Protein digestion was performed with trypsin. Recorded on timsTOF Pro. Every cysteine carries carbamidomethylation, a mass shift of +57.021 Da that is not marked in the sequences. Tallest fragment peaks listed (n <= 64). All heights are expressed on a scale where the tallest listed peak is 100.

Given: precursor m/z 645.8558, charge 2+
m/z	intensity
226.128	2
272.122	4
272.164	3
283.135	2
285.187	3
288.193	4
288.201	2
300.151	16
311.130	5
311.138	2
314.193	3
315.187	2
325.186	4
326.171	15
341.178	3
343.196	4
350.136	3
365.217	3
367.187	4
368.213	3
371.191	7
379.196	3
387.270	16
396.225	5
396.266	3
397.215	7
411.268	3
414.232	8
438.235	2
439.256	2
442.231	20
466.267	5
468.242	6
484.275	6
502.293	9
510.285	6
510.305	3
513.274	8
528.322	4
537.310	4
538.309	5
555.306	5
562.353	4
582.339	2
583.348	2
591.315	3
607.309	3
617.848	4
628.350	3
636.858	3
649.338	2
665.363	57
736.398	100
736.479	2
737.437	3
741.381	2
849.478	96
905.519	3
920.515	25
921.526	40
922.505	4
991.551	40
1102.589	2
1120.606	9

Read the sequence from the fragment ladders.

From precursor m/z 645.8558 and charge 2+, the neutral mass comes to 1289.697 Da.

y ladder from the C-terminus, baseline water + proton = 19.018:
y2 288.201: +269.183 = perhaps L/I + R (order unknown)
y3 387.270: +99.069 = V
y4 502.293: +115.023 = D
y5 665.363: +163.070 = Y
y6 736.398: +71.035 = A
y7 849.478: +113.080 = L/I
y8 920.515: +71.037 = A
y9 991.551: +71.036 = A
y10 1120.606: +129.055 = E
Subtract the last y ion from the whole peptide (MH+): 170.10 = perhaps A + V, or G + L/I (order unknown)

b ladder as read from the N-terminus, with a proton (1.007) as the base:
b(n) 300.151: +299.144 = perhaps L/I + W (order unknown)
b(n) 371.191: +71.040 = A
b(n) 442.231: +71.040 = A
b(n) 555.306: +113.075 = L/I

What the steps support is <170.10>EAALAYDV<269.183>; they leave the rest open. Leu and Ile weigh the same, so both are written L.

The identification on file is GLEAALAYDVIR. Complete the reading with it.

170.10: GL, 170.106 by calculation
269.183: IR, 269.185 by calculation
Calculated mass 1289.698 Da; observed 1289.697 Da.

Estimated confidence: almost certain
Labelled peaks: 272.122 [internal EAA]; 272.164 [a3]; 288.201 [y2]; 300.151 [b3]; 343.196 [a4]; 371.191 [b4]; 387.270 [y3]; 414.232 [a5]; 442.231 [b5]; 502.293 [y4]; 537.310 [b6-H2O]; 555.306 [b6]; 636.858 [prec-H2O++]; 665.363 [y5]; 736.398 [y6]; 849.478 [y7]; 920.515 [y8]; 991.551 [y9]; 1102.589 [y10-H2O]; 1120.606 [y10]